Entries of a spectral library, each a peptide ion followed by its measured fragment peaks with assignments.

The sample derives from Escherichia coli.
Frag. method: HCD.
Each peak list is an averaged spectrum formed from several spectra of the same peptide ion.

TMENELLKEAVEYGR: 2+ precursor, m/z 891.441
127.09 4
129.10 7
147.11 5
155.08 11
157.10 4
175.12 9 y1
205.10 6 a2
211.15 3
212.10 6
229.16 100
233.10 5 b2
246.18 5
274.19 20
286.18 11
287.06 4
302.15 9
376.23 9
395.21 6 y3
428.22 9
497.27 23
524.25 4 y4
527.28 4
530.30 28
573.30 38
605.23 5 b5
611.27 3
666.35 4
672.22 4
672.37 4
684.25 4
694.35 8 y6
710.88 5 y12^2
716.39 4
741.95 10
757.31 5
769.43 50
775.40 8 y13^2
785.30 8
823.40 14 y7
870.83 7
881.36 4
882.94 6 precursor-NH3^2
899.39 4
951.50 18 y8
967.47 4
983.46 4
984.48 5
994.45 4
1011.47 5
1012.48 6
1023.59 5
1036.63 11
1064.58 14 y9
1135.71 9
1177.66 8 y10
1214.07 5
1241.55 3
1251.69 10
1252.71 10
1253.68 5
1306.70 4 y11
1420.74 4 y12
1549.79 4 y13
1554.71 4
Certainty: 99%